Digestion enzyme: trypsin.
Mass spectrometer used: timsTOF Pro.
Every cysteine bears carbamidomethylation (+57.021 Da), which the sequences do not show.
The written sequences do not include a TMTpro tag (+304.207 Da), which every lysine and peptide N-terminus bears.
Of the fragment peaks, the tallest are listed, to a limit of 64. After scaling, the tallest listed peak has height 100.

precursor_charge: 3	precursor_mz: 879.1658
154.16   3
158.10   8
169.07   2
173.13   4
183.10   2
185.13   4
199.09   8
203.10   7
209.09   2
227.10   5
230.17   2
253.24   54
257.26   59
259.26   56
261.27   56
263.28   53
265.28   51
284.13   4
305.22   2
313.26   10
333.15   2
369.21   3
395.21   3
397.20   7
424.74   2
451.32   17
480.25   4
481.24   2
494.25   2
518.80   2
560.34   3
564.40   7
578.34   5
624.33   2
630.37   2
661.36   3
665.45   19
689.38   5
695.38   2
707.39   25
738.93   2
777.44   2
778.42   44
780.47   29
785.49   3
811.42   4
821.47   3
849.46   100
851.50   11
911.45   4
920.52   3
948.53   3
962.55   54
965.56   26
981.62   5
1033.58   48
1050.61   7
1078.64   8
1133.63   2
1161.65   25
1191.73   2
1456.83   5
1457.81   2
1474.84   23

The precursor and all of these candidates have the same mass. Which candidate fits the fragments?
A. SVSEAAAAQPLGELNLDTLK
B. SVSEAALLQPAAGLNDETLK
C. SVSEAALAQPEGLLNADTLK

C, that is, SVSEAALAQPEGLLNADTLK.

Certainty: 0.99
Interpreted peaks:
- b6, 849.46
- b7, 962.55
- b8, 1033.58
- b5, 778.42
- y4, 780.47
- y6, 965.56
- b4, 707.39
- b9, 1161.65
- y11, 1474.84
- y3, 665.45
- y1, 451.32
- y5, 851.50
- y7, 1078.64
- y2, 564.40
- b3, 578.34
- b4-H2O, 689.38
- y11-H2O, 1456.83
- PE internal, 227.10
- AL internal, 185.13
- b3-H2O, 560.34
- a6, 821.47
- y15-H2O^2, 920.52
- y6-NH3, 948.53
- y8, 1191.73
- PEGLLN internal, 624.33
- PE-H2O internal, 209.09
- y11-NH3, 1457.81